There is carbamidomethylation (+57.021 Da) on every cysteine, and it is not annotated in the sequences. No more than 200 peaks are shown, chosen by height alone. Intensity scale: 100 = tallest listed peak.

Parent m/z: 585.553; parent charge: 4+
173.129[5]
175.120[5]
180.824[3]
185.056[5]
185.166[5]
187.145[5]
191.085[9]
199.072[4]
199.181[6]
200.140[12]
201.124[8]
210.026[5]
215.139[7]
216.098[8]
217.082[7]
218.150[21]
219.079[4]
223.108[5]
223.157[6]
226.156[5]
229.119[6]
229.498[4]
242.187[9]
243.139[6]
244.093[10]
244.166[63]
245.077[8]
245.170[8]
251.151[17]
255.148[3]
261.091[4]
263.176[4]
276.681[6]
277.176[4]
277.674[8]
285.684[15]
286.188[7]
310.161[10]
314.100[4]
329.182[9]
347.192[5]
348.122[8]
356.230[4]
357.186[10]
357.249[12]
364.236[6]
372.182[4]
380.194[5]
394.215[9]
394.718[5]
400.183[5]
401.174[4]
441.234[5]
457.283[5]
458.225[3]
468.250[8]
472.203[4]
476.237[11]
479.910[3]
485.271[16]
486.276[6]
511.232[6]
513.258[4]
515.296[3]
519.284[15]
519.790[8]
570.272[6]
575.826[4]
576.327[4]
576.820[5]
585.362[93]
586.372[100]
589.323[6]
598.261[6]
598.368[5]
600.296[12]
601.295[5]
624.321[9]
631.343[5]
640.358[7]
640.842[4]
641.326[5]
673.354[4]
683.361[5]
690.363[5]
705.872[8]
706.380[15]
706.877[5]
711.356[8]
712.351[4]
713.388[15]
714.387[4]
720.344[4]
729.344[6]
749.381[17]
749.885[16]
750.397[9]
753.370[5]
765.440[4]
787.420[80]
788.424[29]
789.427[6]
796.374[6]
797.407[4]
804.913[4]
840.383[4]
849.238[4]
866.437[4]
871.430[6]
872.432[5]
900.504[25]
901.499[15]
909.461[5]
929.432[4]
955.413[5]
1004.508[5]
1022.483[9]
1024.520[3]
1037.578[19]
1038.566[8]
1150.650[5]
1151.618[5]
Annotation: 218.150 y2 +AK; 347.192 y3 +E; 476.237 y4 +E; 589.323 y5 +I; 690.363 y6 +T; 787.420 y7 +P; 394.215 y7²⁺; 900.504 y8 +L; 1037.578 y9 +H; 519.284 y9²⁺; 1150.650 y10 +I; 575.826 y10²⁺; 640.358 y11²⁺ +E; 705.872 y12²⁺ +M; 749.381 y13²⁺ +S; 871.430 y15²⁺ +DE; 242.187 b2 +LK; 356.230 b3 +N; 485.271 b4 +E; 243.139 b4²⁺; 598.368 b5 +I; 713.388 b6 +D; 720.344 b12²⁺; 200.140 y2-H2O; 201.124 y2-NH3; 329.182 y3-H2O; 458.225 y4-H2O; 673.354 y6-NH3; 631.343 y11-H2O²⁺; 804.913 y14-H2O²⁺; 468.250 b4-NH3; 348.122 internal-ESM; 364.236 internal-IHL; 380.194 internal-EIH; 441.234 internal-PTIE; 472.203 internal-NEID; 511.232 internal-MEIH; 394.718 y7²⁺ isotope; 486.276 b4 isotope; 519.790 y9²⁺ isotope; 576.327 y10²⁺ isotope; 714.387 b6 isotope; 749.885 y13²⁺ isotope; 788.424 y7 isotope; 789.427 y7 2nd isotope
Match: LKNEIDESMEIHLPTIEEAK
Certainty: 99%
Next best: nothing close
Mods: none
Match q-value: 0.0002
Precursor neutral mass: 2338.183 Da
Stretches of unproven order: L1-K2, A19-K20

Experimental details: Recorded for this sample: organism: Plasmodium falciparum; strain: NF54; extract: streptavidin pull-down of biotinylated proteins; method: nanoLC-MS/MS Orbitrap Exploris 480 DDA positive mode. Protease: trypsin. Fragmentation technique: HCD.